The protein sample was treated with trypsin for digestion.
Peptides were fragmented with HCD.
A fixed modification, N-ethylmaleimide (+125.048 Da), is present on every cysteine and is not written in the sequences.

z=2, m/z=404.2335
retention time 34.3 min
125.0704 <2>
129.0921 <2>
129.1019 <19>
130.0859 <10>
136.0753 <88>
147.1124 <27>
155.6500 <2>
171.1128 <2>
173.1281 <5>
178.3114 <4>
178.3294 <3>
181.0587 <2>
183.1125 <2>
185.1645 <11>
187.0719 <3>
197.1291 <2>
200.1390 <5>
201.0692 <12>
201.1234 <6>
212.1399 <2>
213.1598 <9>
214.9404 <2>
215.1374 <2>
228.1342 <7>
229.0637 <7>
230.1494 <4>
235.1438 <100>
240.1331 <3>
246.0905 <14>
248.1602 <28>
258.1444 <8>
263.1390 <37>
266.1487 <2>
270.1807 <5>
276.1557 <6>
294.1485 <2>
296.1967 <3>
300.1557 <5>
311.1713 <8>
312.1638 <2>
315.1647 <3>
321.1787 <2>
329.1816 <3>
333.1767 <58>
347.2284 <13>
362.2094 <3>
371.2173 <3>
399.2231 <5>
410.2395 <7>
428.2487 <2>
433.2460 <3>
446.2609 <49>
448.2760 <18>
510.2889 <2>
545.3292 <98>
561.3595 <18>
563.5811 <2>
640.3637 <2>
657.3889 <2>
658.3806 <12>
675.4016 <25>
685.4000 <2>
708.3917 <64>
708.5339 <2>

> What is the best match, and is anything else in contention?
VYVIGEK
Conf.: 99%

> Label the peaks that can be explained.
y1-H2O 129.1019
y1-NH3 130.0859
Y immonium 136.0753
y1 147.1124
internal IG 171.1128
internal VI-CO 185.1645
internal GE 187.0719
internal VI 213.1598
a2 235.1438
y2-H2O 258.1444
b2 263.1390
internal VIG 270.1807
y2 276.1557
internal IGE 300.1557
y3-H2O 315.1647
y3 333.1767
b3 362.2094
internal VIGE 399.2231
y4-H2O 428.2487
internal YVIG 433.2460
y4 446.2609
y5 545.3292
y6 708.3917
Apparently also in the isolation window: MNLTVTK (2+, m/z 403.73): b2 246.0905, y2 248.1602, y3 347.2284, y4 448.2760, y5 561.3595, y6 675.4016